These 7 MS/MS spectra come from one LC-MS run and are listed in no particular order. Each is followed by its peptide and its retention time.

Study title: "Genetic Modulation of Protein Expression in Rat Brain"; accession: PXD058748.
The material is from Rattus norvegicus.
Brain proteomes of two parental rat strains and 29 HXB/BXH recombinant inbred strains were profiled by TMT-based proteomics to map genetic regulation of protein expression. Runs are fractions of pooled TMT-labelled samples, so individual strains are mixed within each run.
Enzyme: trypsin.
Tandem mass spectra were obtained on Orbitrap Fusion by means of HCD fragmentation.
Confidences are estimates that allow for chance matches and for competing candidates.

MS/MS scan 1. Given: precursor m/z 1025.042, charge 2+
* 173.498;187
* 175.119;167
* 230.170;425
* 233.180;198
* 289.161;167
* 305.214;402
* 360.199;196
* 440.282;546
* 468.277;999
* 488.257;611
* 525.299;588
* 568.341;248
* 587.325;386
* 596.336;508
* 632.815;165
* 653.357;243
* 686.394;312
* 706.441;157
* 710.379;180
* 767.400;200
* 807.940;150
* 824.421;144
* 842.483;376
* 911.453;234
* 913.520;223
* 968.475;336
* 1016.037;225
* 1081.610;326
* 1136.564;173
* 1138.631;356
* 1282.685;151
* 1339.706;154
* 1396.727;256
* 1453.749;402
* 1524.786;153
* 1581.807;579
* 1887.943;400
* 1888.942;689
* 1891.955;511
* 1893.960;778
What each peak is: y1 (175.119), y3 (289.161), tag ion (305.214), y4 (360.199), a1 (440.282), b1 (468.277), y6 (488.257), b2 (525.299), a3 (568.341), y7 (587.325), b3 (596.336), b4 (653.357), y8 (686.394), b5 (710.379), b6 (767.400), b7 (824.421), y10 (842.483), b8 (911.453), y11 (913.520), b9 (968.475), prec-H2O++ (1016.037), y13 (1081.610), b11 (1136.564), y14 (1138.631), y16 (1282.685), y17 (1339.706), y18 (1396.727), y19 (1453.749), y20 (1524.786), y21 (1581.807)
Peptide: [TMTpro]-YGAGGGGSGPAAGVVVGAAGGR (prob. 99%)
Eluted at 42.9 min

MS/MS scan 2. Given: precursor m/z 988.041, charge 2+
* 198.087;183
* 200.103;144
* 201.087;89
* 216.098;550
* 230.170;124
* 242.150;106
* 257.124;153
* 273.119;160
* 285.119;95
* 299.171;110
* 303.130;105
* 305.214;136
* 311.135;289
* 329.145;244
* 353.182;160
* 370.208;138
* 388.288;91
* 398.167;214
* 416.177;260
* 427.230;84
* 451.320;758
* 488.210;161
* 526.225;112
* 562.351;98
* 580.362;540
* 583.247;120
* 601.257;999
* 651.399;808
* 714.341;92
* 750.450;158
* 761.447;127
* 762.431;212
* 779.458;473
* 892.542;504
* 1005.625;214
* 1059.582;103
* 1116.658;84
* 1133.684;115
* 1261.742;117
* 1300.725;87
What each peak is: int. SQ-H2O (198.087), int. QA (200.103), b2 (201.087), int. SQ (216.098), int. IQ (242.150), int. QQ (257.124), int. SQG (273.119), int. SQS-H2O (285.119), int. QGI (299.171), int. SQS (303.130), tag ion (305.214), b3-H2O (311.135), b3 (329.145), int. IQQ (370.208), b4-H2O (398.167), b4 (416.177), int. QGIQ (427.230), y1 (451.320), b5-H2O (526.225), y2-H2O (562.351), y2 (580.362), b6-H2O (583.247), b6 (601.257), y3 (651.399), b7 (714.341), y4-H2O (761.447), y4-NH3 (762.431), y4 (779.458), y5 (892.542), y6 (1005.625), y7-NH3 (1116.658), y7 (1133.684), y8 (1261.742)
Peptide: [Acetyl]-ASQSQGIQQLLQAEK[TMTpro] (prob. 99%)
Eluted at 87.7 min

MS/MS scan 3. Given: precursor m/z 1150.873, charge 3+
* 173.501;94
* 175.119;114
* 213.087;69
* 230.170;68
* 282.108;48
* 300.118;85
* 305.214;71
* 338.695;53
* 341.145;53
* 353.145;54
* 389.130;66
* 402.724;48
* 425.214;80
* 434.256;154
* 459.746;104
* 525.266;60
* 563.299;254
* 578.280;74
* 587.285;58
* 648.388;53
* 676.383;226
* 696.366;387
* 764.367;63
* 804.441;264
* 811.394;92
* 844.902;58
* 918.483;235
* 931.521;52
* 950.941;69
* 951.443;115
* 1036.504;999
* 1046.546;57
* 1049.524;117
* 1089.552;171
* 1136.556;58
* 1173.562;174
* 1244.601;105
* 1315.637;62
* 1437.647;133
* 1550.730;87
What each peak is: y1 (175.119), int. PD (213.087), int. PDS-H2O (282.108), int. PDS (300.118), tag ion (305.214), int. PQD (341.145), int. SADD (389.130), y3 (425.214), b1 (434.256), b2 (563.299), y10-H2O++ (578.280), y10++ (587.285), a3 (648.388), b3 (676.383), y6 (696.366), b4 (804.441), y7 (811.394), y16++ (844.902), b5 (918.483), y18++ (950.941), y18++ 13C (951.443), y9 (1036.504), b6 (1049.524), b7 (1136.556), y10 (1173.562), y11 (1244.601), y12 (1315.637), b10 (1437.647), b11 (1550.730)
Peptide: [TMTpro]-EELQNMSADDLPDSASQAAHPQDSALSYR (prob. 99%)
Eluted at 63.7 min

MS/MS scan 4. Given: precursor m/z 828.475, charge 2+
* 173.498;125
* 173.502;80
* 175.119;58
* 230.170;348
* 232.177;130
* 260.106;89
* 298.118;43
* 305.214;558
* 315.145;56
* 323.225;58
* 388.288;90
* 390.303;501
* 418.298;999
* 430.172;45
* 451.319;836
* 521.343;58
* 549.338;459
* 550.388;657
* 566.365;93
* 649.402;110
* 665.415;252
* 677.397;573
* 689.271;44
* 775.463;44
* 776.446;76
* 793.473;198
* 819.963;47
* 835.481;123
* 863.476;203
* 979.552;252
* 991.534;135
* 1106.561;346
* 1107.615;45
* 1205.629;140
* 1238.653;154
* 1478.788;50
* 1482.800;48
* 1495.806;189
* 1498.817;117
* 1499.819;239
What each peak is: int. MQ (260.106), tag ion (305.214), int. QW (315.145), a1 (390.303), b1 (418.298), int. WQD (430.172), y1 (451.319), a2 (521.343), b2 (549.338), y2 (550.388), a3 (649.402), y3 (665.415), b3 (677.397), y4-H2O (775.463), y4-NH3 (776.446), y4 (793.473), prec-NH3++ (819.963), a4 (835.481), b4 (863.476), y5 (979.552), b5 (991.534), b6 (1106.561), y6 (1107.615), b7 (1205.629), y7 (1238.653)
Peptide: [TMTpro]-IMQWQDVK[TMTpro] (prob. 99%)
Eluted at 75.3 min

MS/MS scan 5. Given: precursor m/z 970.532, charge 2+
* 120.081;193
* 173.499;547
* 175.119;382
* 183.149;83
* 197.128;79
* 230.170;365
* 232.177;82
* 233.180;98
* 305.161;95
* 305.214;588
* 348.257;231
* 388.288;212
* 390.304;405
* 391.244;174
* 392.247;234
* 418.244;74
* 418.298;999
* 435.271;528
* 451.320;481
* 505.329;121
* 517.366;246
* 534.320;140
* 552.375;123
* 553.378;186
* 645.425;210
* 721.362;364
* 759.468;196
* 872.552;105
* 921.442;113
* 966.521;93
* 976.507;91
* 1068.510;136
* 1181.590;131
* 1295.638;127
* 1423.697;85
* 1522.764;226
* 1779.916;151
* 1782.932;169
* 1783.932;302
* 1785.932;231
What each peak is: imm(F) (120.081), y1 (175.119), y2-NH3 (305.161), tag ion (305.214), a1 (390.304), y3-NH3 (418.244), b1 (418.298), y3 (435.271), b2 (517.366), b3 (645.425), y6 (721.362), b4 (759.468), b5 (872.552), y8 (921.442), y9 (1068.510), y10 (1181.590), y11 (1295.638), y12 (1423.697), y13 (1522.764)
Peptide: [TMTpro]-LVQNLFAEGNDLFR (prob. 99%)
Eluted at 98.5 min

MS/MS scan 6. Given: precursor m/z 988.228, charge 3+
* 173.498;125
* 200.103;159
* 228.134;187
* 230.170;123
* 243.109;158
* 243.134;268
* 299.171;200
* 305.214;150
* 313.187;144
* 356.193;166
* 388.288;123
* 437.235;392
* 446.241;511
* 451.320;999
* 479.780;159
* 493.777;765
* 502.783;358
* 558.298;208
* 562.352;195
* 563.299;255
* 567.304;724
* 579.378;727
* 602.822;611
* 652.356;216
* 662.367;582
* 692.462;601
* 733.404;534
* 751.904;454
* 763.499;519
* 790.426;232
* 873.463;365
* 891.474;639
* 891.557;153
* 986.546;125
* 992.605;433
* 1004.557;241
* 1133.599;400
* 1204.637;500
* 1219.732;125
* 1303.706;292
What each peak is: int. QA (200.103), int. VQ (228.134), int. QN (243.109), int. LE (243.134), int. AVQ (299.171), tag ion (305.214), int. QAI (313.187), int. IQN (356.193), y1 (451.320), y2-NH3 (562.352), b2 (563.299), y2 (579.378), b3 (662.367), y3 (692.462), b4 (733.404), y4 (763.499), b5 (790.426), b6-H2O (873.463), b6 (891.474), y5 (891.557), b7-H2O (986.546), y6 (992.605), b7 (1004.557), b8 (1133.599), b9 (1204.637), y8 (1219.732), b10 (1303.706)
Peptide: [TMTpro]-EEVAGTLEAVQAIQNITQALQK[TMTpro] (prob. 99%)
Eluted at 103.0 min

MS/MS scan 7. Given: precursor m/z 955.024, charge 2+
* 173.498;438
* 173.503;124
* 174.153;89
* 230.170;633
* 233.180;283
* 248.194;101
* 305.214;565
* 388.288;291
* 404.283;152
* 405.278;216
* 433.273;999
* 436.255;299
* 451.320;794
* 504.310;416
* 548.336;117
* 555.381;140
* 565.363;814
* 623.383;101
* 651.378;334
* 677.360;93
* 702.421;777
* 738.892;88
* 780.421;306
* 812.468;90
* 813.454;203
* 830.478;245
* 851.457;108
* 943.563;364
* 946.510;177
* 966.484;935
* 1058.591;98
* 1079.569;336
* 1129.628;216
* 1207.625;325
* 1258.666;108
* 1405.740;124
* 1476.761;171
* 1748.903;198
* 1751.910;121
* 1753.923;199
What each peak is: tag ion (305.214), a1 (405.278), b1 (433.273), y1 (451.320), b2 (504.310), y2-NH3 (548.336), y2 (565.363), a3 (623.383), b3 (651.378), y3 (702.421), y10++ (738.892), b4 (780.421), y4-H2O (812.468), y4-NH3 (813.454), y4 (830.478), b5 (851.457), y5 (943.563), prec-NH3++ (946.510), b6 (966.484), y6 (1058.591), b7 (1079.569), y7 (1129.628), b8 (1207.625), y8 (1258.666), y9 (1405.740)
Peptide: [TMTpro]-QAFEADIQHNK[TMTpro] (prob. 99%)
Eluted at 40.4 min